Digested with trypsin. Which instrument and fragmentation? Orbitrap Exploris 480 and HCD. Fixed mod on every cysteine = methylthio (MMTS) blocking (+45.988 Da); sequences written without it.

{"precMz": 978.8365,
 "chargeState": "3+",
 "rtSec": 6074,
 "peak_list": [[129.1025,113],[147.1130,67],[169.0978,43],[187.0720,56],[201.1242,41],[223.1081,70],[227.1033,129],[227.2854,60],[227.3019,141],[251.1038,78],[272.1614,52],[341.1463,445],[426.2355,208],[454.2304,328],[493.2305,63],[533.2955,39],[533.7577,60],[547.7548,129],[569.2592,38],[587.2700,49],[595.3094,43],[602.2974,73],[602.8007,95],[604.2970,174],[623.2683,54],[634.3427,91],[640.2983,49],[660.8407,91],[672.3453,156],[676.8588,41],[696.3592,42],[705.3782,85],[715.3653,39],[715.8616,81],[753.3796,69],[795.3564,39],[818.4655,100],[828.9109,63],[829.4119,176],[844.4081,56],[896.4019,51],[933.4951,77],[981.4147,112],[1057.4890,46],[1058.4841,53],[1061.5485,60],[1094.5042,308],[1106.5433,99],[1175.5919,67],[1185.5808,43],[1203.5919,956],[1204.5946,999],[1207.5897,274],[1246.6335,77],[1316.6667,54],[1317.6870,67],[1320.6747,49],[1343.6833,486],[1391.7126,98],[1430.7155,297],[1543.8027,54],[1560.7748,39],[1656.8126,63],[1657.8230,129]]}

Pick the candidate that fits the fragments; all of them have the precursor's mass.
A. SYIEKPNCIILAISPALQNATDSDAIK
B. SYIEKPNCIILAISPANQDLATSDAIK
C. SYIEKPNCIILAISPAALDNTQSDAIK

Answer: B, SYIEKPNCIILAISPANQDLATSDAIK. Ion matches (b and y): 20 for A, 25 for B and 20 for C.

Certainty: 99%
Annotated peaks: 129.1025 = y1-H2O; 147.1130 = y1; 223.1081 = a2; 251.1038 = b2; 272.1614 = internal-AIS; 493.2305 = b4; 533.2955 = y5; 547.7548 = b9^2; 587.2700 = internal-PNCII; 604.2970 = b10^2; 634.3427 = y6; 660.8407 = b11^2; 672.3453 = y13^2; 696.3592 = b12^2; 705.3782 = y7; 715.8616 = y14^2; 818.4655 = y8; 933.4951 = y9; 981.4147 = b8; 1061.5485 = y10; 1094.5042 = b9; 1175.5919 = y11; 1207.5897 = b10; 1246.6335 = y12; 1320.6747 = b11; 1343.6833 = y13; 1391.7126 = b12; 1430.7155 = y14; 1543.8027 = y15